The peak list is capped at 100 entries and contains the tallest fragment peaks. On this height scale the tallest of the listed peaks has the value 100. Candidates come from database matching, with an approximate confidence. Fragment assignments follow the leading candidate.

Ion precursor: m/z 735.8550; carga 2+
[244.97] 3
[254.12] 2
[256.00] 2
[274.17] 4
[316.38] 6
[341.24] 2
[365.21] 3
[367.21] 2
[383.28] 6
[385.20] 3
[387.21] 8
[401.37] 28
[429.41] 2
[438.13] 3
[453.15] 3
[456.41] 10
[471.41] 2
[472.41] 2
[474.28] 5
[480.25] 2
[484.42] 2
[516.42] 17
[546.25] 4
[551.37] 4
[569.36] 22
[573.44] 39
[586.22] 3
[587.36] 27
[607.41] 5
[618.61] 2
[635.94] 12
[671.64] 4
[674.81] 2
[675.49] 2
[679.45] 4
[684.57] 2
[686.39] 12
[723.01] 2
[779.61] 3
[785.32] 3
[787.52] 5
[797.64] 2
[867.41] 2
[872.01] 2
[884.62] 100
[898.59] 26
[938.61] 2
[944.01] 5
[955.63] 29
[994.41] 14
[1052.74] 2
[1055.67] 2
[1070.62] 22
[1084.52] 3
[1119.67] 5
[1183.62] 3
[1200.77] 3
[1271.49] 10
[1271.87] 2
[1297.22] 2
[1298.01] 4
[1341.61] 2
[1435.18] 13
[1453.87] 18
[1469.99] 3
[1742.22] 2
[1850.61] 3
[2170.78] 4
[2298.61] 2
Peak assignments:
401.37 y3
573.44 y5
686.39 y6
787.52 y7
884.62 y8
1084.52 y10
635.94 y12++
679.45 y13++
387.21 b4
587.36 b6
684.57 b7
898.59 b9
1070.62 b11
383.28 y3-H2O
569.36 b6-H2O
1052.74 b11-H2O
516.42 y4 or b5
955.63 y9 or b10
Assignment: LSADEAPTLGDPER 0.99
Elemental formula: C61H99N17O25; Matched intensity: 65%; Backbone bonds with an ion: 8 of 13; Source protein: Acetyl-CoA decarbonylase/synthase complex, subunit delta (cdhD, A0A975B9A4); Taxon: Desulfonema limicola; Neutral mass: 1469.695 Da; Order not fixed by the main ion series: A3-D4, E5-A6, G10-D11, P12-R14

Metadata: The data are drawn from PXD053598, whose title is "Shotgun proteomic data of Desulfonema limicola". The sample is from Desulfonema limicola str. Jadebusen. The peptides result from digestion with trypsin. Analysis was carried out on Bruker Daltonics amaZon series. Fragments were measured at unit resolution, so match them within 0.5 m/z.